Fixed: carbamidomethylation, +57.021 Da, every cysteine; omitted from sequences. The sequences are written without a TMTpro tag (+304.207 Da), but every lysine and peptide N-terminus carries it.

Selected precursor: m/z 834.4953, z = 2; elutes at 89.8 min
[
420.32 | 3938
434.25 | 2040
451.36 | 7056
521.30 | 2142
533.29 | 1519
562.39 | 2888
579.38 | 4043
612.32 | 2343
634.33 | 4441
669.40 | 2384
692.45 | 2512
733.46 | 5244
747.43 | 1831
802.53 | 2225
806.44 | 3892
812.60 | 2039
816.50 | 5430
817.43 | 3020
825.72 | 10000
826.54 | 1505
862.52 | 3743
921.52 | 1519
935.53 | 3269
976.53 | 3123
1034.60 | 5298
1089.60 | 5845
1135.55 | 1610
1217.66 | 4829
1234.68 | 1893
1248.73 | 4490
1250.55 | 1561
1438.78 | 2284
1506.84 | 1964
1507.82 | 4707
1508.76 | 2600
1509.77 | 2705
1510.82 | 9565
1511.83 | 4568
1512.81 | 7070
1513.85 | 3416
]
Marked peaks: 420.32 [b1]; 434.25 [y1-NH3]; 451.36 [y1]; 521.30 [b2]; 562.39 [y2-NH3]; 579.38 [y2]; 634.33 [b3]; 692.45 [y3]; 733.46 [b4]; 806.44 [y4]; 825.72 [precursor-H2O 2+]; 862.52 [b5]; 935.53 [y5]; 976.53 [b6]; 1034.60 [y6]; 1089.60 [b7]; 1217.66 [b8]; 1248.73 [y8]
Peptide call: DTIVENIQK
Conf.: 99%
Modifications: only the fixed ones | Molecular formula: C61[13C]14H128N14[15N]4O23 | Protein: DNA polymerase alpha catalytic subunit (POLA1, P09884) | Residues: 1106-1114 | Residues whose order the peaks leave open: none

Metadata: Organism(s): Homo sapiens. The sample: strain: HEK293; material: streptavidin pulldown of cell lysate; extract: biotinylated proteins (BASU proximity labelling, streptavidin enrichment); mixed conditions: ZIKV sfRNA-BoxB or control RNA motif, Zika virus or mock infection. Protein digestion was performed with trypsin. Data were collected with CID fragmentation on Q Exactive HF. Fragment tolerance: 0.5 m/z.